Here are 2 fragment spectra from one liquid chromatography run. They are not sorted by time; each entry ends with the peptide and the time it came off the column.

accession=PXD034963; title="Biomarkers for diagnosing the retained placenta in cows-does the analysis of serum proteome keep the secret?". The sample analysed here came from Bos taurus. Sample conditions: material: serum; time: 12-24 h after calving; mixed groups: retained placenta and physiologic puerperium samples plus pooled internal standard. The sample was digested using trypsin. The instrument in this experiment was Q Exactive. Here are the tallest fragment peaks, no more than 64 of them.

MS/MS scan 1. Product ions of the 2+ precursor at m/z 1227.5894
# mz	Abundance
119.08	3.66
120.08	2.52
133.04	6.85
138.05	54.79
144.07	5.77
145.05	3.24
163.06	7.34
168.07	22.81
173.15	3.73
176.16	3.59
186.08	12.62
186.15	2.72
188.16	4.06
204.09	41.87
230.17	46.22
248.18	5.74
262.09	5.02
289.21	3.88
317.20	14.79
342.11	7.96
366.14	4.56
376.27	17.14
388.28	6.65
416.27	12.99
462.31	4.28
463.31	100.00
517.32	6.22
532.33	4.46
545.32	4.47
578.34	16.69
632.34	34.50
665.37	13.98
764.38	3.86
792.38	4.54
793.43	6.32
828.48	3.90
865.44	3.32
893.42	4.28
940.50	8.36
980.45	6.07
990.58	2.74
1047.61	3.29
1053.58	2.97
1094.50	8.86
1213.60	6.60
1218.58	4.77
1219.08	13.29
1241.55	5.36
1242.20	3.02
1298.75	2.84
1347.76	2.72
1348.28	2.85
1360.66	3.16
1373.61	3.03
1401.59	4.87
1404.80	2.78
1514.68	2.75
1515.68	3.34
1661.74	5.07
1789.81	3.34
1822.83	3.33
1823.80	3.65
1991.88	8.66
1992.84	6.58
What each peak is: 120.08 [immonium F] | 133.04 [immonium C(cam)] | 230.17 [whole tag] | 262.09 [internal-C[Carbamidomethyl]T] | 289.21 [a1] | 317.20 [b1] | 376.27 [y1] | 388.28 [a2] | 416.27 [b2] | 463.31 [y2] | 517.32 [b3] | 578.34 [y3] | 632.34 [b4] | 665.37 [y4] | 764.38 [a5] | 792.38 [b5] | 793.43 [y5] | 893.42 [b6] | 940.50 [y6] | 980.45 [b7] | 1053.58 [y7] | 1094.50 [b8] | 1213.60 [y8] | 1218.58 [prec-H2O^2] | 1219.08 [prec-NH3^2] | 1241.55 [b9] | 1360.66 [y9] | 1401.59 [b10] | 1514.68 [b11] | 1515.68 [b11+i] | 1661.74 [b12] | 1789.81 [b13] | 1822.83 [y13] | 1991.88 [b15]
Hits:
1) [TMT6plex]-SVTDC[Carbamidomethyl]TSNFC[Carbamidomethyl]LFQSN[Deamidated]SK[TMT6plex] [0.99]
Retention time: 83.8 min

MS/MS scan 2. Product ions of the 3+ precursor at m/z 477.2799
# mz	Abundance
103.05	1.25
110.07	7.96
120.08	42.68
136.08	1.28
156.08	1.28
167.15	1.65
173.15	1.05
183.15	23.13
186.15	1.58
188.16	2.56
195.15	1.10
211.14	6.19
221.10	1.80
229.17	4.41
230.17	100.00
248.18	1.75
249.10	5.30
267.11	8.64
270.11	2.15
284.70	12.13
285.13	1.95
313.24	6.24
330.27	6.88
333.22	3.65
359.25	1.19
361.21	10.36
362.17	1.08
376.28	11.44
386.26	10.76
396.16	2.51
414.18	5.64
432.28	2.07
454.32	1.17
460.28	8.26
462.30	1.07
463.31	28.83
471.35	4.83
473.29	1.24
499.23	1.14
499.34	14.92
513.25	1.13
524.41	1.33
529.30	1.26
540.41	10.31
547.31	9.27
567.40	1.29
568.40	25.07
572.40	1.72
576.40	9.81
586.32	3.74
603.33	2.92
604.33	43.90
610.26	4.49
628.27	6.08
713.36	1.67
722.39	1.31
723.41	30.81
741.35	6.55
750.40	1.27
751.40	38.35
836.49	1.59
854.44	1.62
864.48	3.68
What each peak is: 110.07 [immonium H] | 120.08 [immonium F] | 230.17 [whole tag] | 249.10 [b2-H2O] | 267.11 [b2] | 359.25 [y1-NH3] | 362.17 [internal-FVD] | 376.28 [y1] | 396.16 [b3-H2O] | 414.18 [b3] | 463.31 [y2] | 499.23 [internal-HFVD] | 513.25 [b4] | 610.26 [b5-H2O] | 628.27 [b5] | 713.36 [a6] | 741.35 [b6] | 854.44 [b7]
Hits:
1) EHFVDLLLSK[TMT6plex] [0.99]
Retention time: 81.7 min